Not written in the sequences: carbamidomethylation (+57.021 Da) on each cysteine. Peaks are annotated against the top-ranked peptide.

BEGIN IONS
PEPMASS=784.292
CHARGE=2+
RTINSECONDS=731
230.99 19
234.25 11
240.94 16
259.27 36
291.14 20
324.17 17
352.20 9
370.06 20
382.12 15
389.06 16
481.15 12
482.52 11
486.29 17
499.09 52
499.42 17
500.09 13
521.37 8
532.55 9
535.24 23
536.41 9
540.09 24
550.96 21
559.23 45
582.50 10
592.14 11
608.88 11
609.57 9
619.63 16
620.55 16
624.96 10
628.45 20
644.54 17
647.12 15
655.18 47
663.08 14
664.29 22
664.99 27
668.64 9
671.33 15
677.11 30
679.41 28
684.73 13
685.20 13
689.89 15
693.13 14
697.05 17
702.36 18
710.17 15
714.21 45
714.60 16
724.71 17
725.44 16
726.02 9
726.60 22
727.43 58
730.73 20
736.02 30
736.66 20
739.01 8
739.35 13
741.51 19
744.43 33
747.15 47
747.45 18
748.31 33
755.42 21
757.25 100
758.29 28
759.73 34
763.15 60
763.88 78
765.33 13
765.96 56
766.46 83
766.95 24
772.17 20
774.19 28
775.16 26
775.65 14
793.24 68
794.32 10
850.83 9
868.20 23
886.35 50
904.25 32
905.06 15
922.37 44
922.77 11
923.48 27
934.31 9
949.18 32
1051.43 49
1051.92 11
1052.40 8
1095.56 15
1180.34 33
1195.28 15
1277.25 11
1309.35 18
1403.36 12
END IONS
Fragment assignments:
m/z 234.25: y2+ +SK
m/z 291.14: y3+ +G
m/z 535.24: y5+ +ED
m/z 664.29: y6+ +E
m/z 793.24: y7+ +E
m/z 922.37: y8+ +E
m/z 1051.43: y9+ +E
m/z 1180.34: y10+ +E
m/z 1309.35: y11+ +E
m/z 655.18: y11++
m/z 259.27: b2+ +EE
m/z 904.25: b7+
m/z 1277.25: b10+ +EED
m/z 240.94: b2-H2O+
m/z 370.06: b3-H2O+
m/z 499.09: b4-H2O+
m/z 757.25: b6-H2O+
m/z 886.35: b7-H2O+
m/z 1403.36: b12-H2O+
m/z 230.99: a2+
m/z 536.41: y5+ iso1
m/z 758.29: b6-H2O+ iso1
m/z 794.32: y7+ iso1
m/z 905.06: b7+ iso1
Interpretation: EEEEEEEEEDGSK
Reliability: 99%
Molecular formula: C60H90N14O35; Intensity explained: 31%; Protein match: Activity-dependent neuroprotector homeobox protein (Adnp, Q9Z103); Residues: 929-941; Neutral mass: 1566.569 Da; Residues the ladder does not order: E9-D10, S12-K13

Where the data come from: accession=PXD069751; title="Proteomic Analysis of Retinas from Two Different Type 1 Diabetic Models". The sample analysed here came from Mus musculus. Recorded for this sample: material: retina. Proteins were subjected to digestion with trypsin. The peptide ions were fragmented by CID; the mass spectrometer was Orbitrap Eclipse. Fragment m/z values are accurate only to about 0.5.